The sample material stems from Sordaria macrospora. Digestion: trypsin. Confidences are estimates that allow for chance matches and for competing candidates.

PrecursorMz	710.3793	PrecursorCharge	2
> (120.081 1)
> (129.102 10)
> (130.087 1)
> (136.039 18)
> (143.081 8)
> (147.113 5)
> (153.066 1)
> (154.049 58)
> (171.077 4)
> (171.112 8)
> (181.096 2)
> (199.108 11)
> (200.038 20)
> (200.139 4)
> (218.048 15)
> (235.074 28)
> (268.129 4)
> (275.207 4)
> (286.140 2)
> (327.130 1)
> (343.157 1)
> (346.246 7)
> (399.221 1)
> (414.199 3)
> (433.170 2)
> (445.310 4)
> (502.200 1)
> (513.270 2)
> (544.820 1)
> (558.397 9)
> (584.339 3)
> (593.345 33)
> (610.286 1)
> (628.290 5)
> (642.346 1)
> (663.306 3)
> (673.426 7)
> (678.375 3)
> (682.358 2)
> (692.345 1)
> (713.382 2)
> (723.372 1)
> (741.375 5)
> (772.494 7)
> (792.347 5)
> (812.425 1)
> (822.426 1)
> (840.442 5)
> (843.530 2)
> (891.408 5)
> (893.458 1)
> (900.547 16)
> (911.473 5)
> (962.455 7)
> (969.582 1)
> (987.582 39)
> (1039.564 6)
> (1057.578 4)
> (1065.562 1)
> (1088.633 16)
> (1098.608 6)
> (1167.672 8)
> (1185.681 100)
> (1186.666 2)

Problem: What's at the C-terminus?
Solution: K, that is, lysine.

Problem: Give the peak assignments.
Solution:
129.102 → y1-H2O
130.087 → y1-NH3
147.113 → y1
171.077 → b2-CH4SO
171.112 → AV internal
181.096 → PT-H2O internal
199.108 → PT internal
200.139 → AK internal
235.074 → b2
268.129 → b3-CH4SO
275.207 → y2
286.140 → PTS internal
346.246 → y3
399.221 → AVDL internal
414.199 → PTSGA internal
433.170 → b4
445.310 → y4
502.200 → b5-H2O
513.270 → PTSGAV internal
544.820 → y11++
558.397 → y5
584.339 → y12-H2O++
593.345 → y12++
673.426 → y6
678.375 → precursor-CH4SO++
772.494 → y7
843.530 → y8
900.547 → y9
969.582 → y10-H2O
987.582 → y10
1088.633 → y11
1167.672 → y12-H2O
1185.681 → y12

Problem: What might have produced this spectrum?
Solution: SM[Oxidation]PTSGAVDLVAKK (very strong)

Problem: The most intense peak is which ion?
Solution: The ion observed at m/z 1185.681 is y12. It represents the last 12 residues (PTSGAVDLVAKK), charge 1+.